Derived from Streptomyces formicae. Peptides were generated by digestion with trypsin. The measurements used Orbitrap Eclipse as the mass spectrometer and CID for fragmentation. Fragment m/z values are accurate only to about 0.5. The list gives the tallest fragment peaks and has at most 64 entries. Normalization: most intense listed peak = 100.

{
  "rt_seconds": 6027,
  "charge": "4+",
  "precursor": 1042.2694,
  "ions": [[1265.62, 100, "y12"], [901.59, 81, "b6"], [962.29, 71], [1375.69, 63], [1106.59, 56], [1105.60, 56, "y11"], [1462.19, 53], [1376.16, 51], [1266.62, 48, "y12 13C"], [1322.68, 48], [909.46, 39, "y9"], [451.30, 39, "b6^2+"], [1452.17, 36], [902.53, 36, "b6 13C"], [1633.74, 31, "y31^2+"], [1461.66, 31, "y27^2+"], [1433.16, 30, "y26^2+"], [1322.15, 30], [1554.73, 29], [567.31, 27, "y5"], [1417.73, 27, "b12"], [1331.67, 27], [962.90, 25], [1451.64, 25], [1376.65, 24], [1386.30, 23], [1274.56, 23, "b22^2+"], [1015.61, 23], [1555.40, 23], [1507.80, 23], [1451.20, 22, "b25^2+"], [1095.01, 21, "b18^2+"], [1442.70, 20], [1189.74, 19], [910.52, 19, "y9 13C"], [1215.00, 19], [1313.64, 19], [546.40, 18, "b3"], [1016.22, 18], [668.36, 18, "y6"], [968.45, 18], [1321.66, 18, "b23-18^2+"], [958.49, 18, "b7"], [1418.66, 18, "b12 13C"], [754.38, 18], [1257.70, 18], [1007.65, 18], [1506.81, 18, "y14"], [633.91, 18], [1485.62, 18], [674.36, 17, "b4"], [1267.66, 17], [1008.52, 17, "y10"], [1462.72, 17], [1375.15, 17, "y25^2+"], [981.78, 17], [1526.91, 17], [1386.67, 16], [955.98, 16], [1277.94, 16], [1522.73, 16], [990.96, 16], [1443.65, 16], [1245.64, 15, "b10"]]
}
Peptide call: [TMTpro]-GALQQVGTGEGDPFESYFSGNTIQIC[Carbamidomethyl]PVGALTSAAYR, probability 0.90
Modified residues: a TMTpro tag on the N-terminus and carbamidomethylation on C26
Theoretical neutral mass: 4165.0387 Da
Share of listed intensity explained: 45%
Bond coverage: 16 of 36
Protein's organism: Streptomyces formicae